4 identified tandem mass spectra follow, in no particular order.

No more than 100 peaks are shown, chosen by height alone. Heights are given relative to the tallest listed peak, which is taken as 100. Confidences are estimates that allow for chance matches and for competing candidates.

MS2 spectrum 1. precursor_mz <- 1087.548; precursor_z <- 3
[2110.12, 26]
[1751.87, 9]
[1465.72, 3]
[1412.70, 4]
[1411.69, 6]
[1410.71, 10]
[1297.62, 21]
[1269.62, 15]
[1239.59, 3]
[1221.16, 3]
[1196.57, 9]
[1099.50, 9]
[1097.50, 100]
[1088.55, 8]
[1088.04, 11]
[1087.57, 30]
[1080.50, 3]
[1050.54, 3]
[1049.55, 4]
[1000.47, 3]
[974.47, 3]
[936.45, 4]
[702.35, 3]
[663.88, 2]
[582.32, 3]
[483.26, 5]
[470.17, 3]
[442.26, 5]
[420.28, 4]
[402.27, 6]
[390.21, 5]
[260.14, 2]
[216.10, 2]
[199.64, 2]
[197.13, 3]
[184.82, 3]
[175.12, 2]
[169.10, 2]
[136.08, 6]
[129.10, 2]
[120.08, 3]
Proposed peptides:
1) MKEIAEAYLGYPVTNAVITVPAYFNDSQR (prob. 90%)
Fragment matches: y1 175.12; y3 390.21; y9 1097.50; y10 1196.57; y11 1297.62; y12 1410.71; b2 260.14; b6 702.35; b8 936.45; b11 1269.62; b16 1751.87; int. PA 169.10; int. PV 197.13; int. PVTNA 483.26; int. PVTNAV 582.32; imm. F 120.08; imm. Y 136.08

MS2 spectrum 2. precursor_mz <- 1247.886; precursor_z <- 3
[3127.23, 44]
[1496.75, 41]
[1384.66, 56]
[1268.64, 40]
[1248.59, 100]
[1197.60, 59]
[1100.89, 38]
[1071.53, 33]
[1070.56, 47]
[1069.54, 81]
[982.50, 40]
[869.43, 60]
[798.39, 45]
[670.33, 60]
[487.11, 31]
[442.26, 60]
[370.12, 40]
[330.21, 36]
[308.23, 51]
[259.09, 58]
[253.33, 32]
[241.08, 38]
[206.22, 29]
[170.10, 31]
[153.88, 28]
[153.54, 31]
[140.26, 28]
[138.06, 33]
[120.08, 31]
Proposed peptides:
1) EEEEEEEDDDEEEKAPVTLLDAQSLAQSFFNR (prob. 90%)
Fragment matches: y5 670.33; y6 798.39; y7 869.43; y8 982.50; y9 1069.54; y10 1197.60; y11 1268.64; y13 1496.75; b2 259.09; b2-H2O 241.08; b3-H2O 370.12; imm. F 120.08

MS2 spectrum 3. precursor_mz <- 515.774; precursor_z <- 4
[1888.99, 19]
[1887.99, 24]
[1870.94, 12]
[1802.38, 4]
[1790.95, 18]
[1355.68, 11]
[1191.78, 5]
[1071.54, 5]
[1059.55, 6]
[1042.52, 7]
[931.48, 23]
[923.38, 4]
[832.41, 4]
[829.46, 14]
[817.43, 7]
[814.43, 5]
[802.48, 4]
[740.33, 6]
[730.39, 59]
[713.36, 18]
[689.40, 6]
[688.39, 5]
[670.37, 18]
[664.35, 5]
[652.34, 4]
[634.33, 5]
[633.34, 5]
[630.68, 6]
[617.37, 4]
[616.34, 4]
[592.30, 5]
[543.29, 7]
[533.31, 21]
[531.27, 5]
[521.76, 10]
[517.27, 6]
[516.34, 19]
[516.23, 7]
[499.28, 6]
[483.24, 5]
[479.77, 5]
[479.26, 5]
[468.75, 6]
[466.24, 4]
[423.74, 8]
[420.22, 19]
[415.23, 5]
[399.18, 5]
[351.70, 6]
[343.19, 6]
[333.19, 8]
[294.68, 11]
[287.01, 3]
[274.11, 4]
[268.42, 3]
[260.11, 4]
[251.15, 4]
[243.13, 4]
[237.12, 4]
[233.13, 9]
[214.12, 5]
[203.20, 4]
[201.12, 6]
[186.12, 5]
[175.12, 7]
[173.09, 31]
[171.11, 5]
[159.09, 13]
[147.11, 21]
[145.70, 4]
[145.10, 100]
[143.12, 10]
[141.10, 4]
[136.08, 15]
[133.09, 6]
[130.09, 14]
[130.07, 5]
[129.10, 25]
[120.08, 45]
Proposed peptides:
1) TAPYKNVNIQNFHISWK (prob. 99%)
Fragment matches: y1 147.11; y2 333.19; y3 420.22; y4 533.31; y5 670.37; y6 817.43; y7 931.48; y7++ 466.24; y13++ 814.43; y13+++ 543.29; y14 1790.95; y15 1887.99; b2 173.09; y1-H2O 129.10; y1-NH3 130.09; y8-NH3 1042.52; y8-NH3++ 521.76; y15-NH3 1870.94; a2 145.10; int. NV-CO 186.12; int. IS 201.12; int. NV 214.12; int. HI 251.15; int. NFH 399.18; imm. F 120.08; imm. Y 136.08; imm. W 159.09; y15 isotope 1888.99

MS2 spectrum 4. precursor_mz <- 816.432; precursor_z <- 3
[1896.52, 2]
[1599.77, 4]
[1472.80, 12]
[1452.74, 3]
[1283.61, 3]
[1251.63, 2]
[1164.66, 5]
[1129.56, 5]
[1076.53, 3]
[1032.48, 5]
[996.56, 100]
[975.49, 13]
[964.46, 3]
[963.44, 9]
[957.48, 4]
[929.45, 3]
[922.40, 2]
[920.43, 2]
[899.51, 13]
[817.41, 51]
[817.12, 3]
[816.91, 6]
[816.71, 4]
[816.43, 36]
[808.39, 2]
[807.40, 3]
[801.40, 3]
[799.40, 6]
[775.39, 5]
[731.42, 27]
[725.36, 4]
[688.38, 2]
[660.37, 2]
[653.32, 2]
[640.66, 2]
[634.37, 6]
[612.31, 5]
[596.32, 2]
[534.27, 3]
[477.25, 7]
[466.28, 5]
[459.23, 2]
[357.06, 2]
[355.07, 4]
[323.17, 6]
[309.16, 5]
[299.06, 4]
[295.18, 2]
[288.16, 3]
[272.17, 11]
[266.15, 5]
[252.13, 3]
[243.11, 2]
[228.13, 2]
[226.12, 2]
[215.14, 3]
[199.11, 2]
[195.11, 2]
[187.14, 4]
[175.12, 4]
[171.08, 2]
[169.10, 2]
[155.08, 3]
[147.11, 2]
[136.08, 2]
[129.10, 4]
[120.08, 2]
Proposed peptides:
1) ISPSGPGGPGPAPGPGPAPPAPPAPPPR (prob. 90%)
Fragment matches: y1 175.12; y2 272.17; y4 466.28; y6 634.37; y7 731.42; y9 899.51; y10 996.56; y12 1164.66; y15++ 688.38; y16 1472.80; b8 653.32; b10 807.40; b12 975.49; b14 1129.56; b12-H2O 957.48; int. GP 155.08; int. PA 169.10; int. PP 195.11; int. GPA 226.12; int. PGP 252.13; int. PAP 266.15; int. PGGP 309.16; int. PGPA 323.17; int. PGPAPG 477.25

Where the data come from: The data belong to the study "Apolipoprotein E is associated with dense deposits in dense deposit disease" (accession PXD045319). The analysed material came from Homo sapiens. Proteins were digested with trypsin.